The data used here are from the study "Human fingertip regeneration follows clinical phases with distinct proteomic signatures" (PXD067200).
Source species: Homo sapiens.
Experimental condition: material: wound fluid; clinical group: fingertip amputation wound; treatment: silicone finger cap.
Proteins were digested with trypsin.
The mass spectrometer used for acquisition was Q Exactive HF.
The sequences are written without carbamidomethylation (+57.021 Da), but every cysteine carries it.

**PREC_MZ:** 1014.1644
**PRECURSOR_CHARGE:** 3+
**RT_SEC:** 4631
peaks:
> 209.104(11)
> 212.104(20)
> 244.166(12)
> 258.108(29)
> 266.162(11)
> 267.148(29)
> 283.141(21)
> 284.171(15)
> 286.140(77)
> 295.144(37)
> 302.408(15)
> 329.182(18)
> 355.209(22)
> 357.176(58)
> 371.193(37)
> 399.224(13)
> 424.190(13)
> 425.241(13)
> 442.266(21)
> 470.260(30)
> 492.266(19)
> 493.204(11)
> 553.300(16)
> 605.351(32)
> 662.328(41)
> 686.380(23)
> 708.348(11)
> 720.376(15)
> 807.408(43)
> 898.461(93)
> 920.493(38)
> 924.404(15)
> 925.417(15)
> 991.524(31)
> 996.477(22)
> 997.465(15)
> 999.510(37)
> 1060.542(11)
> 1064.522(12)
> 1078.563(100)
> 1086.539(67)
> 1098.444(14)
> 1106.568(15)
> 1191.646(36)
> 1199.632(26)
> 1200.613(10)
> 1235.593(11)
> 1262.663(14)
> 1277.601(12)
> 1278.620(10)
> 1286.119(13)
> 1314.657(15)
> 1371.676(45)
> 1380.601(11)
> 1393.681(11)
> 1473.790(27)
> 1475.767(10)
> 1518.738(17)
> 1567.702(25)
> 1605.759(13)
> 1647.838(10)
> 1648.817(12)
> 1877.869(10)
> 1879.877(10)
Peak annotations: -
Sequence: none found
Observed mass: 3039.471 Da